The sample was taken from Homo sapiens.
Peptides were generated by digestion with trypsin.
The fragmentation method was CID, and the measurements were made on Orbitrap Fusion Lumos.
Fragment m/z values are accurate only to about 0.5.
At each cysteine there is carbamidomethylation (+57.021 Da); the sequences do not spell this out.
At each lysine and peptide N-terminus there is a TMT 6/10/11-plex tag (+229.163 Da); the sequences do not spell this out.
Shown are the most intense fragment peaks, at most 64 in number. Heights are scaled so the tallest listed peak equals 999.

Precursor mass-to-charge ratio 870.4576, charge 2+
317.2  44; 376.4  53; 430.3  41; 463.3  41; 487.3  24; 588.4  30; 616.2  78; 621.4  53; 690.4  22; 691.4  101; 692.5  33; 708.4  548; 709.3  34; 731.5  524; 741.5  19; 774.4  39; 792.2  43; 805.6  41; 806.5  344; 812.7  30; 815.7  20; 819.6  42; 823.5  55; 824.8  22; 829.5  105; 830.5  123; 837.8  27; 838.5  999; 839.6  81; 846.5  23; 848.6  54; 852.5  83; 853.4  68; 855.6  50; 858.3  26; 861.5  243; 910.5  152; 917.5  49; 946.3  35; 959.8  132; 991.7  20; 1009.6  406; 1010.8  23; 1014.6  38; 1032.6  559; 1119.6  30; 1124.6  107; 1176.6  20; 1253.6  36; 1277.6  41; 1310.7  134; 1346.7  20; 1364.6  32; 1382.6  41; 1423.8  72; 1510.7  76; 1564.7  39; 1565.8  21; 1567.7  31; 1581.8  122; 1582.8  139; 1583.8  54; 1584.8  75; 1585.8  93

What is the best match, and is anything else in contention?
SLGEDVSDSGTSK (confidence 99%)

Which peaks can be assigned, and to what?
376.4 = y1; 463.3 = y2; 621.4 = y4; 708.4 = y5; 823.5 = y6; 910.5 = y7; 1009.6 = y8; 1124.6 = y9; 1253.6 = y10; 1310.7 = y11; 1423.8 = y12; 317.2 = b1; 430.3 = b2; 487.3 = b3; 731.5 = b5; 830.5 = b6; 917.5 = b7; 1032.6 = b8; 1119.6 = b9; 1176.6 = b10; 1277.6 = b11; 1364.6 = b12; 690.4 = y5-18; 691.4 = y5-17; 805.6 = y6-18; 806.5 = y6-17; 991.7 = y8-18; 1014.6 = b8-18; 1346.7 = b12-18; 588.4 = a4; 861.5 = precursor-18(2+); 692.5 = y5-17 isotope; 709.3 = y5 isotope

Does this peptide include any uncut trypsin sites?
None were missed.

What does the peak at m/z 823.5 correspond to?
Peak at m/z 823.5, assigned y6: the last 6 residues (DSGTSK), charge 1+.